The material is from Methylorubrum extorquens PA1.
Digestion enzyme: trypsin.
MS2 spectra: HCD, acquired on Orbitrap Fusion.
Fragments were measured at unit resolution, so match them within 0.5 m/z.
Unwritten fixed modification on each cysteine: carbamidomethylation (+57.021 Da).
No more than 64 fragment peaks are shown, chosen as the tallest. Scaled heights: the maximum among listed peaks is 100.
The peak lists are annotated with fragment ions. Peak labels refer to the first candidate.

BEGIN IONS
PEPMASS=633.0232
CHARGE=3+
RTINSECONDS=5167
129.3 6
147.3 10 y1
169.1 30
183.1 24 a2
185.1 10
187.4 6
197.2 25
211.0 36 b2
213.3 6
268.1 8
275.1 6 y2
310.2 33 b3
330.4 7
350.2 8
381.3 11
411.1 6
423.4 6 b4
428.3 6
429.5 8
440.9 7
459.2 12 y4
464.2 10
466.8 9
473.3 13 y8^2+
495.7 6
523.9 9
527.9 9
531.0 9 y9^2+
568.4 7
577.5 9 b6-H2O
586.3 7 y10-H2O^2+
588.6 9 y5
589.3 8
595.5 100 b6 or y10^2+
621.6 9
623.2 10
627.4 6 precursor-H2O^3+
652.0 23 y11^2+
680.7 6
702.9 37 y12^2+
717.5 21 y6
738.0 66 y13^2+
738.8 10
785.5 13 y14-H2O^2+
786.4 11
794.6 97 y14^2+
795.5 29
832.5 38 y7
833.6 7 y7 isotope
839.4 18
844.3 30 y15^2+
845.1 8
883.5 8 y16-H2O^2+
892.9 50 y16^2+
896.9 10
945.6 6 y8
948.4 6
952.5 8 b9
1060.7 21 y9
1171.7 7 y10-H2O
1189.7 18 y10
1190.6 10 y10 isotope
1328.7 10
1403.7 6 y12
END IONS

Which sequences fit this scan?
LPVLATLEDLDEEALKK
Confidence: 99%

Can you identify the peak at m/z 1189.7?
m/z 1189.7 = y10; the last 10 residues (EDLDEEALKK), charge 1+.